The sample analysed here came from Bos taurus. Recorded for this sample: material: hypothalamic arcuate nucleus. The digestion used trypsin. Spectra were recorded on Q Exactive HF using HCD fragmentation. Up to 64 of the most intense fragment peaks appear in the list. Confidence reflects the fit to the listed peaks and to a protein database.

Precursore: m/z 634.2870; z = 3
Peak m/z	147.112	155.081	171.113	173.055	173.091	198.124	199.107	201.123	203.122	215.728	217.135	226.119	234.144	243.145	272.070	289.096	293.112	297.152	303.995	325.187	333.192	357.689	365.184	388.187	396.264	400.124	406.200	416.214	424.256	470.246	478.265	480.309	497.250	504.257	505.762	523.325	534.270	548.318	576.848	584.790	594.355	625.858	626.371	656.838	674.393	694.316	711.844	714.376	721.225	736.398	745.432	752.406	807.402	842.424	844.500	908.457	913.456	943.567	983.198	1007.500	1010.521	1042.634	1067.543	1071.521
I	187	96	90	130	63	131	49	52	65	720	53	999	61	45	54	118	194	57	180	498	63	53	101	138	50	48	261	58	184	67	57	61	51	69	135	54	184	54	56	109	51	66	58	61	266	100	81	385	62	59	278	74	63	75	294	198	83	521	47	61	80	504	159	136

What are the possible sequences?
#1 GDEC(+57.02)QMLGPAQPFHWK	0.99

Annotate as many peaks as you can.
y1+ = 147.112, b2+ = 173.055, y2+ = 333.192, y5++ = 357.689, y3+ = 470.246, y8-NH3++ = 497.250, y8++ = 505.762, y9++ = 534.270, y12-NH3++ = 711.844, y5+ = 714.376, b6+ = 721.225, y6+ = 842.424, y7+ = 913.456, y8+ = 1010.521, y9+ = 1067.543

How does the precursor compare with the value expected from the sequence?
Expected m/z 634.2872; deviation -0.2 ppm.

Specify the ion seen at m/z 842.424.
That peak, m/z 842.424, is y6+: the last 6 residues (QPFHWK), charge 1+.

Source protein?
Plectin (PLEC, A0A3Q1MRS3), residues 963 to 978.

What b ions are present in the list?
b2 and b6.